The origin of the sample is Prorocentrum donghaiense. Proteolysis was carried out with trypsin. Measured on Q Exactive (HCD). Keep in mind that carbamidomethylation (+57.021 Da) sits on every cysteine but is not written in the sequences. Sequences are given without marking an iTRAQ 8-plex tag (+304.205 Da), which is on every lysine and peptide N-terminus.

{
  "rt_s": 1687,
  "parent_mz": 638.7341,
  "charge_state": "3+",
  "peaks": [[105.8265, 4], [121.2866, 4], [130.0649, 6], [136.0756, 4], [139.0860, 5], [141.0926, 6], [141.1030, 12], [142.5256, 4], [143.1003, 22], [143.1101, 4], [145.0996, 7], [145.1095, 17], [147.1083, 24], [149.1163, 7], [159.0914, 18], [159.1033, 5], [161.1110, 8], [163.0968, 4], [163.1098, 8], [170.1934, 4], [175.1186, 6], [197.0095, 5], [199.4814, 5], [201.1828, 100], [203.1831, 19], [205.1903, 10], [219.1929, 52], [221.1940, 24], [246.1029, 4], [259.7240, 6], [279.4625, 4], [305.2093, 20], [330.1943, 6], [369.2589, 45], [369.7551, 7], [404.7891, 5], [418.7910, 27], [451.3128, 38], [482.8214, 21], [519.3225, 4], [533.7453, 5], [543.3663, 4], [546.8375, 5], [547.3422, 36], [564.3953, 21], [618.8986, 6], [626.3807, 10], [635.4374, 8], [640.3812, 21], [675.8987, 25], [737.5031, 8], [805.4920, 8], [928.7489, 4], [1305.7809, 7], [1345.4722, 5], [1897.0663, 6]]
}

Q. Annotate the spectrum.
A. y1+ +K (451.3128); y2+ +I (564.3953); y3+ +A (635.4374); b1+ +K (737.5031); b1++ (369.2589); b2++ +V (418.7910); b3++ +Q (482.8214); b4++ +E (547.3422); b5++ +W (640.3812); b6++ +A (675.8987); W immonium (159.0914); tag ion (305.2093)

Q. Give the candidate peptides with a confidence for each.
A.
1. KVQEWAIK [99%]

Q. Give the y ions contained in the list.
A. y1, y2 and y3.